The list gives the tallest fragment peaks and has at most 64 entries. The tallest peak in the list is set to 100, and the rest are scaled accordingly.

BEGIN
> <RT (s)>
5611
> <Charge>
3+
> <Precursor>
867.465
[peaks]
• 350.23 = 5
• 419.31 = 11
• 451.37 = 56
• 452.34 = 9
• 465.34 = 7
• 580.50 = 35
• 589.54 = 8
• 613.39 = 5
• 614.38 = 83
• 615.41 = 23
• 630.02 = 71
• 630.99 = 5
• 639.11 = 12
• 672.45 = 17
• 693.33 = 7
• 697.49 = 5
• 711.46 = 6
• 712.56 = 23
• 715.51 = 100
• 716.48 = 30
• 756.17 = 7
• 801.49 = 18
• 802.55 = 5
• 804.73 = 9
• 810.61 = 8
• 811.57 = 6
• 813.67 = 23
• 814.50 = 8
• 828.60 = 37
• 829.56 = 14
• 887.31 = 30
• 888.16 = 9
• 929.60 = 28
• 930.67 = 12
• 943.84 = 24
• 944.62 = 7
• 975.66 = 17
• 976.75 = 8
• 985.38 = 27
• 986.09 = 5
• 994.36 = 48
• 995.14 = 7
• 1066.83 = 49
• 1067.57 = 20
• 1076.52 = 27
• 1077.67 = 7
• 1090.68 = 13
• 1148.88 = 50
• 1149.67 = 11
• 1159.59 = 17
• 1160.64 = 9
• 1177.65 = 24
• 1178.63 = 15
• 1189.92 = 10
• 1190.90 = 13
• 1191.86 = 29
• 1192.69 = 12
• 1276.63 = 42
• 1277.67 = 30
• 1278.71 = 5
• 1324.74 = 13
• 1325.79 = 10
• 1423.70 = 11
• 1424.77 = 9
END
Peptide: [iTRAQ8plex]-NGPVEGAFTVFSDFLTYK[iTRAQ8plex]
Assignment confidence: very high
Mods: an iTRAQ 8-plex tag on the N-terminus and an iTRAQ 8-plex tag on K18
Calculated monoisotopic mass: 2599.3784 Da
Share of listed intensity explained: 77%
Cleavages seen: 12 of 17
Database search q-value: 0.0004
Protein match: Cathepsin B (Ctsb, P00787)
Precursor neutral mass: 2599.373 Da
Fragment annotation: 451.37 [y1]; 614.38 [y2]; 715.51 [y3]; 828.60 [y4]; 975.66 [y5]; 1090.68 [y6]; 1324.74 [y8]; 419.31 [b1]; 672.45 [b4]; 801.49 [b5]; 929.60 [b7]; 465.34 [b7++]; 1076.52 [b8]; 1276.63 [b10]; 639.11 [b10++]; 756.17 [b12++]; 813.67 [b13++]; 887.31 [b14++]; 943.84 [b15++]; 994.36 [b16++]; 697.49 [y3-H2O]; 810.61 [y4-H2O]; 580.50 [b9-H2O++]; 630.02 [b10-H2O++]; 1066.83 [b17-H2O++]; 712.56 [y9++ or b11++]; 1159.59 [y7-H2O or b9-H2O]; 1177.65 [y7 or b9]; 1423.70 [b11 or y9]; 452.34 [y1 13C]; 615.41 [y2 13C]; 716.48 [y3 13C]; 802.55 [b5 13C]; 829.56 [y4 13C]; 930.67 [b7 13C]; 976.75 [y5 13C]; 1077.67 [b8 13C]; 1277.67 [b10 13C]; 1325.79 [y8 13C]

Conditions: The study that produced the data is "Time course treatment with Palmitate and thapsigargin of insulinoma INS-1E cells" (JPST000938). Source species: Rattus rattus. The protease here was trypsin. Tandem mass spectra were obtained on LTQ Orbitrap Velos by means of CID fragmentation. Fragment masses are of low resolution, good to about 0.5 m/z.